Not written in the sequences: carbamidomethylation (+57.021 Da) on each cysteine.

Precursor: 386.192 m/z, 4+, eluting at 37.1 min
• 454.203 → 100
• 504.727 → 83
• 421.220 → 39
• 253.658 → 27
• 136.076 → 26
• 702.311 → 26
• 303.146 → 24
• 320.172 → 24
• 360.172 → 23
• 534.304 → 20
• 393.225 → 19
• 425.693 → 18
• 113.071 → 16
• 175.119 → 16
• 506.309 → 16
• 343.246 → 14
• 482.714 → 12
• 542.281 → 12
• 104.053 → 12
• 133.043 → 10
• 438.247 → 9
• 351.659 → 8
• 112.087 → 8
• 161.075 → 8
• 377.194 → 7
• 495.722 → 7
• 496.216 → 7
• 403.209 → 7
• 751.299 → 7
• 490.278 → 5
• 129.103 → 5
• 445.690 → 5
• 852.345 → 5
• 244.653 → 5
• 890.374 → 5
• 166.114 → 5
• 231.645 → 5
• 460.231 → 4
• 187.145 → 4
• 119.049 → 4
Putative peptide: YRTITGMCNNRR, 0.99
Molecular formula: C61H104N24O19S2 | Monoisotopic mass: 1540.7351 Da | Protein: Myeloperoxidase (MPO, P05164) | Protein positions: 173-184 | Precursor neutral mass: 1540.739 Da
Marked peaks: y1 at 175.119; y2^2 at 166.114; y5^2 at 360.172; y6^2 at 425.693; y7^2 at 454.203; y8^2 at 504.727; y11^3 at 460.231; b2 at 320.172; b3 at 421.220; b4 at 534.304; y4-NH3 at 542.281; y5-NH3 at 702.311; y5-NH3^2 at 351.659; y7-NH3 at 890.374; y7-NH3^2 at 445.690; y8-H2O^2 at 495.722; y8-NH3^2 at 496.216; b2-NH3 at 303.146; b3-H2O at 403.209; a3 at 393.225; a4 at 506.309; immonium M at 104.053; immonium R-NH3 at 112.087; immonium C(cam) at 133.043; immonium Y at 136.076

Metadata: Sample from Homo sapiens. The sample: material: stimulated saliva; extract: LysC and trypsin digest; method: nano-LC C18 reversed phase, Q Exactive HF, top12 DDA HCD. The proteins had been digested by trypsin. Fragmentation type: HCD.